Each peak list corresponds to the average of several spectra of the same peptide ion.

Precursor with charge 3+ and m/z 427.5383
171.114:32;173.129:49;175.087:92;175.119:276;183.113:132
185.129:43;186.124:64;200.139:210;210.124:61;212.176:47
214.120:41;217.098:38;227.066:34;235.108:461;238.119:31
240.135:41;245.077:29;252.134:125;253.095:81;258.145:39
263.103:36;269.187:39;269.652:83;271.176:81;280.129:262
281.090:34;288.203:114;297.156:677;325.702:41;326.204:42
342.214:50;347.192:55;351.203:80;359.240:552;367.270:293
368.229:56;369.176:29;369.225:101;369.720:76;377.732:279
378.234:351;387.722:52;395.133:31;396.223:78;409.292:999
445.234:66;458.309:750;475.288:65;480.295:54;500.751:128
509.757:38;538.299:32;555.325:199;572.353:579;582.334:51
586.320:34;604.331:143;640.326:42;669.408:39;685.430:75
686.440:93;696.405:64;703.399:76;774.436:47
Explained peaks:
| m/z | ion |
|---|---|
| 347.192 | y(3)+ |
| 475.288 | y(4)+ |
| 604.331 | y(5)+ |
| 703.399 | y(6)+ |
| 774.436 | y(7)+ |
| 387.722 | y(7)++ |
| 445.234 | y(8)++ |
| 297.156 | y(8)+++ |
| 509.757 | y(9)++ |
| 263.103 | b(2)+ |
| 258.145 | y(2)-H2O+ |
| 586.320 | y(5)-H2O+ |
| 500.751 | y(9)-H2O++ |
| 235.108 | a(2)+ |
ID: DFEDAVEKAEK (confidence 90%)
Mods: none
Explained intensity: 21%
Protein match: Bifunctional aldehyde-alcohol dehydrogenase AdhE (adhE, P0A9Q7)
Residues: 348-358
Residues the ladder does not order: D1-F2, A9-K11

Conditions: The sample was prepared from Escherichia coli. MS/MS fragmentation: HCD.